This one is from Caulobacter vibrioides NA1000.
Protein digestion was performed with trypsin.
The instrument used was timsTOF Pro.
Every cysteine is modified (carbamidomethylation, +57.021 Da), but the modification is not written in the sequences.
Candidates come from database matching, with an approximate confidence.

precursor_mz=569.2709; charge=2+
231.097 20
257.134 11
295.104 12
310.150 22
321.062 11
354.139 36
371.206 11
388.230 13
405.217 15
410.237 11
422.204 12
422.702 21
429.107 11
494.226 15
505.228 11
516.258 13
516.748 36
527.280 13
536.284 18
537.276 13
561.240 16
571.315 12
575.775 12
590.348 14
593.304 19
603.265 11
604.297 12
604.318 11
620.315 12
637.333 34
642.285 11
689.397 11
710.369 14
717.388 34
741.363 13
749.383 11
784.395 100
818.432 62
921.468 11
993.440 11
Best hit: SEHFTPYTR (0.99)
Mods: none
Monoisotopic mass: 1136.5251 Da
Error: +1.9 ppm
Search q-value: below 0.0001
From protein: Tryptophan halogenase superfamily protein (CCNA_01831, A0A0H3C7I5)
Position in protein: 252-260
Neutral mass: 1136.527 Da
Residues the ladder does not order: S1-E2, P6-R9
Interpreted peaks: 354.14 b3; 422.20 y3-NH3; 516.75 y8-H2O^2; 536.28 y4; 620.32 y5-NH3; 637.33 y5; 784.40 y6; 921.47 y7